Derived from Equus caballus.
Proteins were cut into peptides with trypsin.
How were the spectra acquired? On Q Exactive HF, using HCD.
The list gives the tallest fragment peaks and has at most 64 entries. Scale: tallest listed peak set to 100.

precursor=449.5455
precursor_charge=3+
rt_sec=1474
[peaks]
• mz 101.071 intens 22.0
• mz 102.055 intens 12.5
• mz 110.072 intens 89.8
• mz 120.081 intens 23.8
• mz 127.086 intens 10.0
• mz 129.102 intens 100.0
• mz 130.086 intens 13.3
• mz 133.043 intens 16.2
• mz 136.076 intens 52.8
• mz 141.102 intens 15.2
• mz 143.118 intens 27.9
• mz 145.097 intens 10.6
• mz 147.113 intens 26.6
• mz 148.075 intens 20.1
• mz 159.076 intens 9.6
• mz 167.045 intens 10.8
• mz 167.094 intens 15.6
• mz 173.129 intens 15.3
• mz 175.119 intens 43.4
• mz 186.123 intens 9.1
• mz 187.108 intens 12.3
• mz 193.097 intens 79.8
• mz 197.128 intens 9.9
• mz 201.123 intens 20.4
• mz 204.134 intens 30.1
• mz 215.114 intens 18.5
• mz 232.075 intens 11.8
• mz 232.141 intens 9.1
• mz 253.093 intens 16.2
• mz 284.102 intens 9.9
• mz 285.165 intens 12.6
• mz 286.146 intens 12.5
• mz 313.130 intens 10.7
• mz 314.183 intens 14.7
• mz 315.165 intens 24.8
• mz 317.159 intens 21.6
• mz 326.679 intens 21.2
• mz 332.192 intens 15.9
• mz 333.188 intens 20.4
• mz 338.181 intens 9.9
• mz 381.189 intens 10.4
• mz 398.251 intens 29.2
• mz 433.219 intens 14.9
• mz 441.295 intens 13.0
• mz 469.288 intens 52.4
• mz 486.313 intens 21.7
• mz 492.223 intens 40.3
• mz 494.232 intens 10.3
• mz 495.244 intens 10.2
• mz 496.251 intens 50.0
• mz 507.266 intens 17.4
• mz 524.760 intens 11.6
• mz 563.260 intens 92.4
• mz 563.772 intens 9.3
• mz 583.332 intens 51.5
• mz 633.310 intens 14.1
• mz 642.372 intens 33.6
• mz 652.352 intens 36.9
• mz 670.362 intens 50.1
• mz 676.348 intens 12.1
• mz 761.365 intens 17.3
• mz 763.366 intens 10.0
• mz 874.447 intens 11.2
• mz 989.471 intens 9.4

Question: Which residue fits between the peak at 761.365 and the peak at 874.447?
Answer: For a gap of 113.082, the match is leucine or isoleucine (L/I), with residue mass 113.084.

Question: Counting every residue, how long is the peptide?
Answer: Residue count: 11.

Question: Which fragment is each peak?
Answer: y1 (175.119), y3 (333.188), y4 (496.251), y5 (633.310), y5 2+ (317.159), y7 (761.365), y7 2+ (381.189), y8 (874.447), y9 (989.471), y9 2+ (495.244), y10 2+ (563.772), a1 (193.097), imm. H (110.072), imm. Y (136.076)

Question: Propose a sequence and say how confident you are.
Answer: (cam)-YHDLGAHYSAR (prob. 85%)

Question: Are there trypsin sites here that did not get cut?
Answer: None were missed.

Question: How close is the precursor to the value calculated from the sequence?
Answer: The m/z calculates to 449.5461, so the error is -1.2 ppm.